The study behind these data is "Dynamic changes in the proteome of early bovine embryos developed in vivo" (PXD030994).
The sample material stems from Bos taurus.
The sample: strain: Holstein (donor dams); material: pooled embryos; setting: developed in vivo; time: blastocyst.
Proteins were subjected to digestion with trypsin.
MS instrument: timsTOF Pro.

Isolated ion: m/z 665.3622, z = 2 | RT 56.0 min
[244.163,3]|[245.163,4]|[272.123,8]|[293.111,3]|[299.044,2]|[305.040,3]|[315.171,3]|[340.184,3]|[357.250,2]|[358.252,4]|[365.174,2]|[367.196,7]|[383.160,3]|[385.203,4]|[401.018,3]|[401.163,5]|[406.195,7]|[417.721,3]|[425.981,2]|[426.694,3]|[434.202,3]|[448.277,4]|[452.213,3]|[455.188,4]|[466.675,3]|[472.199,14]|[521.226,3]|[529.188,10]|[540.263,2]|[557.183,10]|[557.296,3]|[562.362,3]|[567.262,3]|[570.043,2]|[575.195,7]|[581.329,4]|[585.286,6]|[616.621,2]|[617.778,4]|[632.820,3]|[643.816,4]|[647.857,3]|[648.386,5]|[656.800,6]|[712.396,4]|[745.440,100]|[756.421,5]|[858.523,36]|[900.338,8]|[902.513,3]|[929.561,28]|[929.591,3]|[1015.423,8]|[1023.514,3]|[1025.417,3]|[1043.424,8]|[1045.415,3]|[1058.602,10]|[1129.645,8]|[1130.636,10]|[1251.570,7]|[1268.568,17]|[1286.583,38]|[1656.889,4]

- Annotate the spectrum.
  448.28 y4, 648.39 y6, 745.44 y7, 858.52 y8, 929.56 y9, 1058.60 y10, 1129.65 y11, 272.12 b3, 401.16 b4, 472.20 b5, 585.29 b6, 383.16 b4-H2O, 385.20 internal AEAL

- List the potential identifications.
  AEAEALPSLSITK (prob. 99%)